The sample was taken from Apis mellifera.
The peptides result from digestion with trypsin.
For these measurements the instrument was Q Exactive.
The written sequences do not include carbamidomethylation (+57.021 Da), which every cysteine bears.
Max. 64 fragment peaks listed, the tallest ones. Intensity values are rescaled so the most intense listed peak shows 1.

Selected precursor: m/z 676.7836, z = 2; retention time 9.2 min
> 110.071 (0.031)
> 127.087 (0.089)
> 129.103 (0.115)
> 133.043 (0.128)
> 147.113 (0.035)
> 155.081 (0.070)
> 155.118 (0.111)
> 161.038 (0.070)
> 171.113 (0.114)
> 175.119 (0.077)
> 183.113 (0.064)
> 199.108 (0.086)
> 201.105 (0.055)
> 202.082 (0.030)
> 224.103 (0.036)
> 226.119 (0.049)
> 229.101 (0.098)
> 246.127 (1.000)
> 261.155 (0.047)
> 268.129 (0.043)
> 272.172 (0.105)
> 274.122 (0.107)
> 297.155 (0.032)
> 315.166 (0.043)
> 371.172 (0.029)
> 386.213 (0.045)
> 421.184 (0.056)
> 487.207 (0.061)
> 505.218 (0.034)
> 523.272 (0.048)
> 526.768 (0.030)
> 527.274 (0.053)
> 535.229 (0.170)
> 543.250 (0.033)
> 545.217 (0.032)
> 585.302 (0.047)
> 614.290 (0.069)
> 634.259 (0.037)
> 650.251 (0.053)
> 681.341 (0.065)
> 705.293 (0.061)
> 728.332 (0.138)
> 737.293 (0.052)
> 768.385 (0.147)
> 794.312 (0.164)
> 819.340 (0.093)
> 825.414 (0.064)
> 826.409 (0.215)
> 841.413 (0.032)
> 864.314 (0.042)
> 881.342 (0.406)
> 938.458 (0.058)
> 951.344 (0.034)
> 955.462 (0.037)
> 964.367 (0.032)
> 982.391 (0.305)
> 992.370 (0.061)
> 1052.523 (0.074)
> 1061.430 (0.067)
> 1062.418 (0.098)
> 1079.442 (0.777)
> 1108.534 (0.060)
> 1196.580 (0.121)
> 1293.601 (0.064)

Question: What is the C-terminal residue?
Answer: Lysine, i.e. K.

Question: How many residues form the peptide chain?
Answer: 12 amino acid residues.

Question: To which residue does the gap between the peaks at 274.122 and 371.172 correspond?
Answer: Difference 97.050, in line with proline (P) (residue mass 97.053).

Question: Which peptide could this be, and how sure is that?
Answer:
#1 CLPTSGSDNCNK (99%)

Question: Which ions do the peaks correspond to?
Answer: y(1) at 147.113 | y(2) at 261.155 | y(3) at 421.184 | y(4) at 535.229 | y(5) at 650.251 | y(6) at 737.293 | y(7) at 794.312 | y(8) at 881.342 | y(9) at 982.391 | y(10) at 1079.442 | b(2) at 274.122 | b(3) at 371.172 | y(1)-H2O at 129.103 | y(8)-NH3 at 864.314 | y(10)-H2O at 1061.430 | y(10)-NH3 at 1062.418 | a(1) at 133.043 | a(2) at 246.127 | int. PT-CO at 171.113 | int. PT at 199.108 | int. PTSGSD at 545.217

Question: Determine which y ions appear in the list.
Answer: y1, y2, y3, y4, y5, y6, y7, y8, y9 and y10.

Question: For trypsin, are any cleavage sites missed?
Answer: Missed cleavages: none.